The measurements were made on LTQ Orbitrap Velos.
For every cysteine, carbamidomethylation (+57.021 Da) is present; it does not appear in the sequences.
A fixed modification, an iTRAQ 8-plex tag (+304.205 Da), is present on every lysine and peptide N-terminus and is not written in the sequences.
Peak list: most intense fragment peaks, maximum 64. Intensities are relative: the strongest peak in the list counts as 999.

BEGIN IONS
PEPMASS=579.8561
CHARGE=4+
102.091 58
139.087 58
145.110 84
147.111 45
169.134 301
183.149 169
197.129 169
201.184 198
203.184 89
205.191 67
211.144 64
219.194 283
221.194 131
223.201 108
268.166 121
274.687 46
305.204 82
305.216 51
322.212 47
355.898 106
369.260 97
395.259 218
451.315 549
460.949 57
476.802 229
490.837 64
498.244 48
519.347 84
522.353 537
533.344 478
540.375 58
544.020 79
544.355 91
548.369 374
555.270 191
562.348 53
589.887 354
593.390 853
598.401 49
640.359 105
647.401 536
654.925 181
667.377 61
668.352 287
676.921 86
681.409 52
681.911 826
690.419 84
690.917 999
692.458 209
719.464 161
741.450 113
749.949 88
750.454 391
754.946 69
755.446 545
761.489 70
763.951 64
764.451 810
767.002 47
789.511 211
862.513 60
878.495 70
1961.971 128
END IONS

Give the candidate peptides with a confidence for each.
* KSQLIDSFPVAAK: high, 99%

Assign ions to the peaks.
PV-CO internal = 169.134 | PV internal = 197.129 | PVA internal = 268.166 | cleaved tag = 305.216 | b1 2+ = 369.260 | y5 2+ = 395.259 | y1 = 451.315 | b3 2+ = 476.802 | y2 = 522.353 | b4 2+ = 533.344 | b5 2+ = 589.887 | y3 = 593.390 | b6 2+ = 647.401 | b7-H2O 2+ = 681.911 | b7 2+ = 690.917 | y4 = 692.458 | b8-H2O 2+ = 755.446 | b8 2+ = 764.451 | y5 = 789.511 | b10 2+ = 862.513

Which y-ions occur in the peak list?
y1, y2, y3, y4 and y5.

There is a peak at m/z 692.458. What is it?
m/z 692.458 is due to y4, that is, the last 4 residues (VAAK), charge 1+.

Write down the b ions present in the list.
b1, b3, b4, b5, b6, b7, b8 and b10.